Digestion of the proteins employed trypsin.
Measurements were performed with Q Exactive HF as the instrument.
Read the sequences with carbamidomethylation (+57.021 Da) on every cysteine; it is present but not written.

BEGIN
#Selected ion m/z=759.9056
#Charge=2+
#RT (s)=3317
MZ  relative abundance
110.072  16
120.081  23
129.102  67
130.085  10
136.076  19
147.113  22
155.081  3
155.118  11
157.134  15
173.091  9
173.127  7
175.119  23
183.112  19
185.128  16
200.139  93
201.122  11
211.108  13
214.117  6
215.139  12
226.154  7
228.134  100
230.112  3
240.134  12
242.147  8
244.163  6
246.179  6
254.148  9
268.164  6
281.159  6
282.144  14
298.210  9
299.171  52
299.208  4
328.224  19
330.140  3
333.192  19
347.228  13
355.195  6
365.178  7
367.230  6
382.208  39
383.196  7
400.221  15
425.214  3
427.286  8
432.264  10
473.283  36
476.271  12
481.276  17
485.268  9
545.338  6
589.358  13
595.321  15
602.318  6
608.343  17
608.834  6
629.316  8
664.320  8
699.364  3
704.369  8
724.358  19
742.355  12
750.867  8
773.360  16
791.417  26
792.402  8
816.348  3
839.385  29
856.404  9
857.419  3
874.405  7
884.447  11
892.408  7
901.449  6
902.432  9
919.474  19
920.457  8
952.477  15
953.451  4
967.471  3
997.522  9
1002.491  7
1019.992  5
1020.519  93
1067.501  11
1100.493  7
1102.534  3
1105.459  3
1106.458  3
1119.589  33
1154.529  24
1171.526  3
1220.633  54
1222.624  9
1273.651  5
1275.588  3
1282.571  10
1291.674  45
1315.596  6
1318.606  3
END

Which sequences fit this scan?
NLATVTQSDLETVK (secure)

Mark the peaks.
[(147.113, "y1"), (246.179, "y2"), (347.228, "y3"), (476.271, "y4"), (589.358, "y5"), (791.417, "y7"), (919.474, "y8"), (1020.519, "y9"), (1119.589, "y10"), (1220.633, "y11"), (1291.674, "y12"), (228.134, "b2"), (299.171, "b3"), (400.221, "b4"), (129.102, "y1-18"), (130.085, "y1-17"), (211.108, "b2-17"), (281.159, "b3-18"), (282.144, "b3-17"), (382.208, "b4-18"), (383.196, "b4-17"), (481.276, "b5-18"), (200.139, "a2"), (155.081, "int(AT-18)"), (157.134, "int(LA-28)"), (173.091, "int(AT)"), (173.127, "int(TV-28)"), (183.112, "int(TV-18)"), (185.128, "int(LA)"), (201.122, "int(TV)"), (230.112, "int(TQ)")]